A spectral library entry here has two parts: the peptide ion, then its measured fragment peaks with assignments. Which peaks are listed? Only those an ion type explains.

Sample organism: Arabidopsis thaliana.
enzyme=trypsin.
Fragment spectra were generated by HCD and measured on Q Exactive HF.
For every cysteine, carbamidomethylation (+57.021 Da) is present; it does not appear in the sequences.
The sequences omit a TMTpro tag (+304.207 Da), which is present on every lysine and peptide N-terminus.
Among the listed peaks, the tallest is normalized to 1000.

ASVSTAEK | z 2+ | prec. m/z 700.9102
> peak 305.214 / 717 [intact tag]
> peak 348.257 / 182 [a1]
> peak 376.252 / 435 [b1]
> peak 451.320 / 1000 [y1]
> peak 463.284 / 190 [b2]
> peak 534.356 / 60 [a3]
> peak 562.352 / 189 [b3]
> peak 580.364 / 344 [y2]
> peak 649.383 / 126 [b4]
> peak 651.401 / 111 [y3]
> peak 732.427 / 51 [b5-18]
> peak 750.429 / 105 [b5]
> peak 752.445 / 79 [y4]
> peak 839.479 / 133 [y5]
> peak 950.508 / 183 [b7]
> peak 1025.581 / 106 [y7]
Match probability: 90%

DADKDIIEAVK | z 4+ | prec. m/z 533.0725
> peak 102.055 / 256 [imm(E)]
> peak 305.214 / 216 [intact tag]
> peak 392.246 / 112 [a1]
> peak 420.241 / 109 [b1]
> peak 451.320 / 1000 [y1]
> peak 491.280 / 60 [b2]
> peak 519.808 / 74 [b4^2]
> peak 550.389 / 177 [y2]
> peak 577.321 / 775 [b5^2]
> peak 606.307 / 51 [b3]
> peak 621.427 / 96 [y3]
> peak 633.862 / 286 [b6^2]
> peak 690.405 / 82 [b7^2]
> peak 750.469 / 63 [y4]
> peak 754.932 / 31 [b8^2]
Match probability: 99%

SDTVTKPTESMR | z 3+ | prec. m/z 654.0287
> peak 112.087 / 129 [imm(R-17)]
> peak 158.092 / 169 [y1-17]
> peak 175.119 / 1000 [y1]
> peak 305.214 / 861 [intact tag]
> peak 306.160 / 117 [y2]
> peak 310.140 / 83 [int. PTE-18]
> peak 328.151 / 80 [int. PTE]
> peak 392.247 / 182 [b1]
> peak 393.191 / 708 [y3]
> peak 415.183 / 100 [int. PTES]
> peak 507.274 / 612 [b2]
> peak 576.822 / 99 [y7^2]
> peak 608.321 / 366 [b3]
> peak 620.874 / 444 [b6^2]
> peak 627.344 / 110 [y8^2]
> peak 679.395 / 91 [a4]
> peak 703.309 / 203 [y6-17]
> peak 707.389 / 248 [b4]
> peak 720.334 / 965 [y6]
> peak 727.404 / 363 [y10^2]
> peak 784.450 / 75 [b9^2]
> peak 790.424 / 94 [b5-18]
> peak 808.438 / 120 [b5]
> peak 1253.682 / 171 [y8]
Match probability: 99%

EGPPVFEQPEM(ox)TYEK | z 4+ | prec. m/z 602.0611
> peak 101.072 / 226 [imm(Q)]
> peak 102.056 / 111 [imm(E)]
> peak 120.081 / 190 [imm(F)]
> peak 136.076 / 191 [imm(Y)]
> peak 305.214 / 148 [intact tag]
> peak 434.257 / 71 [b1]
> peak 451.320 / 1000 [y1]
> peak 491.279 / 445 [b2]
> peak 562.356 / 27 [y2-18]
> peak 580.363 / 133 [y2]
> peak 588.331 / 32 [b3]
> peak 743.425 / 49 [y3]
> peak 756.458 / 52 [a5]
> peak 784.453 / 131 [b5]
> peak 844.474 / 35 [y4]
> peak 931.526 / 27 [b6]
Match probability: 99%